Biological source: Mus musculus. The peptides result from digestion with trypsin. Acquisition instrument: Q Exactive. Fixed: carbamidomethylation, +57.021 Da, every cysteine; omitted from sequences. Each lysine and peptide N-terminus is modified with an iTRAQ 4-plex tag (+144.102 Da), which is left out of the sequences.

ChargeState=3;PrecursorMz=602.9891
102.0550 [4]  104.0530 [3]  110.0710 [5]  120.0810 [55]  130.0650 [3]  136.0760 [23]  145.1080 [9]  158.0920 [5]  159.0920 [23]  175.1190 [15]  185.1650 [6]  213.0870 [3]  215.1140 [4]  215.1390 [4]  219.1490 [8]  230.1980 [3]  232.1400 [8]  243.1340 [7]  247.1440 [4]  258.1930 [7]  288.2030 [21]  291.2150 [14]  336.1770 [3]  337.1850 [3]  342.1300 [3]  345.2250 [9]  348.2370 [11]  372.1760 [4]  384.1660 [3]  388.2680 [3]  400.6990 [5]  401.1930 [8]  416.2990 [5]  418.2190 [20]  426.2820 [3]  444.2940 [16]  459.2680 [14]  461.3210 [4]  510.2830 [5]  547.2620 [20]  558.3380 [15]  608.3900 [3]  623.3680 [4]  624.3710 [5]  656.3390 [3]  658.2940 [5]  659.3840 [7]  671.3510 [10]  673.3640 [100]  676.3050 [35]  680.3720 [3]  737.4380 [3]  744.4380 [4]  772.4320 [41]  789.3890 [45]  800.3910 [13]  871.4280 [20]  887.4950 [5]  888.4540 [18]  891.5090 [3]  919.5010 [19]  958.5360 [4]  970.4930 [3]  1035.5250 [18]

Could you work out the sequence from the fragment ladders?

Precursor: m/z 602.9891; charge: 3+; neutral mass: 1805.945 Da.

Starting from water plus a proton (19.018), the y series reads from the C-terminus:
y1 175.1190: +156.1012 = R
y2 232.1400: +57.0210 = G
y3 418.2190: +186.0790 = W
y4 547.2620: +129.0430 = E
y5 676.3050: +129.0430 = E
y6 789.3890: +113.0840 = L/I
y7 888.4540: +99.0650 = V
y8 1035.5250: +147.0710 = F
MH+ minus the last y ion: 771.43 = a stretch of undetermined residues

The b series goes from the N-terminus, and its starting value is a proton (1.007):
b1 258.1930: +257.1857 = L/I with the terminal +144.10
b2 345.2250: +87.0320 = S
b3 444.2940: +99.0690 = V
b4 558.3380: +114.0440 = N
b5 673.3640: +115.0260 = D
b6 772.4320: +99.0680 = V
b7 919.5010: +147.0690 = F

Sequence matched: LSVNDVFVIEEWGR (theoretical mass 1805.943 Da). The masses do not tell L from I, so that choice is not read from the ladders.

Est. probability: 99%
Peak labels: 673.3640 b5 | 120.0810 F immonium | 789.3890 y6 | 772.4320 b6 | 676.3050 y5 | 159.0920 W immonium | 871.4280 y7-NH3 | 418.2190 y3 | 547.2620 y4 | 919.5010 b7 | 888.4540 y7 | 1035.5250 y8 | 444.2940 b3 | 558.3380 b4 | 175.1190 y1 | 145.1080 intact tag | 345.2250 b2 | 219.1490 VF-CO internal | 232.1400 y2 | 401.1930 y3-NH3 | 243.1340 IE internal | 258.1930 b1 | 416.2990 a3 | 658.2940 y5-H2O | 158.0920 y1-NH3 | 215.1390 IE-CO internal | 247.1440 VF internal | 744.4380 a6 | 102.0550 E immonium | 372.1760 IEE internal | 215.1140 y2-NH3 | 891.5090 a7 | 426.2820 b3-H2O | 656.3390 b5-NH3 | 230.1980 a1